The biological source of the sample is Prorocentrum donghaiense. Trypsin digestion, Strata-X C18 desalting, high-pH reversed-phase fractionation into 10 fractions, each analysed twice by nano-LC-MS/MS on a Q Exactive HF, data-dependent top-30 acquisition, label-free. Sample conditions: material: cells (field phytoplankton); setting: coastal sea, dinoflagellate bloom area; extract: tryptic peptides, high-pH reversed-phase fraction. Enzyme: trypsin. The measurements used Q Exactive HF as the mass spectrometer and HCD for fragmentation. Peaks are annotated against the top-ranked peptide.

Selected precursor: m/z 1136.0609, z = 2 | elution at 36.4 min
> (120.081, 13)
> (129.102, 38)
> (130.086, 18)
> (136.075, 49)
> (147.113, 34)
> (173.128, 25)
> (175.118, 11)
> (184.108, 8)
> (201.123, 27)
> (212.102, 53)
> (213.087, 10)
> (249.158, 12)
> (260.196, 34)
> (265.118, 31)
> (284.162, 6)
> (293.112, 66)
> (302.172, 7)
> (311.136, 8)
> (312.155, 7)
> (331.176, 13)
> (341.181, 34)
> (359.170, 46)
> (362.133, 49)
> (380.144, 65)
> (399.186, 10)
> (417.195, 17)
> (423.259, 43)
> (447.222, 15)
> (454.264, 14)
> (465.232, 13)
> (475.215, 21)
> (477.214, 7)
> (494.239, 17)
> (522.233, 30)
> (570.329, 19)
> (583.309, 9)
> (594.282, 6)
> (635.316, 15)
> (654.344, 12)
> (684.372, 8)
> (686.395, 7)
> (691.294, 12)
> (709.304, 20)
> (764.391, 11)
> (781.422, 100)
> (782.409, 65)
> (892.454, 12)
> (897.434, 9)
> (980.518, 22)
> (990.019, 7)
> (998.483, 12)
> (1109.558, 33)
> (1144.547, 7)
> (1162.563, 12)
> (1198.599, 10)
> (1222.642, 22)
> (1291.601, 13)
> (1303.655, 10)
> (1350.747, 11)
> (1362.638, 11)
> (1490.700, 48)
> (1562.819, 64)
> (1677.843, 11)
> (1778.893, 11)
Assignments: 147.113 = y1 +K; 260.196 = y2 +I; 423.259 = y3 +Y; 570.329 = y4 +F; 684.372 = y5 +N; 781.422 = y6 +P; 980.518 = y8 +AQ; 1109.558 = y9 +E; 1222.642 = y10 +I; 1350.747 = y11 +K; 1562.819 = y13 +PD; 1677.843 = y14 +D; 1778.893 = y15 +T; 293.112 = b2 +YE; 380.144 = b3 +S; 709.304 = b6 +ITD; 1162.563 = b10; 1291.601 = b11 +E; 1362.638 = b12 +A; 1490.700 = b13 +Q; 129.102 = y1-H2O; 130.086 = y1-NH3; 764.391 = y6-NH3; 892.454 = y7-NH3; 362.133 = b3-H2O; 475.215 = b4-H2O; 691.294 = b6-H2O; 1144.547 = b10-H2O; 265.118 = a2; 173.128 = internal SI-CO; 184.108 = internal PN-CO; 201.123 = internal SI; 212.102 = internal PN; 213.087 = internal DP; 284.162 = internal SIT-H2O; 302.172 = internal SIT; 311.136 = internal FY; 341.181 = internal PDK; 359.170 = internal PNF; 417.195 = internal SITD; 454.264 = internal PDKI; 522.233 = internal PNFY; 583.309 = internal PDKIE; 635.316 = internal PNFYI; 654.344 = internal PDKIEA; 120.081 = imm(F); 136.075 = imm(Y)
Ranking:
- YESITDPDKIEAQPNFYIK [secure, 99%]
PTMs: none
Precursor mass error: -1.5 ppm
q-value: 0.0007
Stretches of unproven order: Y1-E2, P7-D8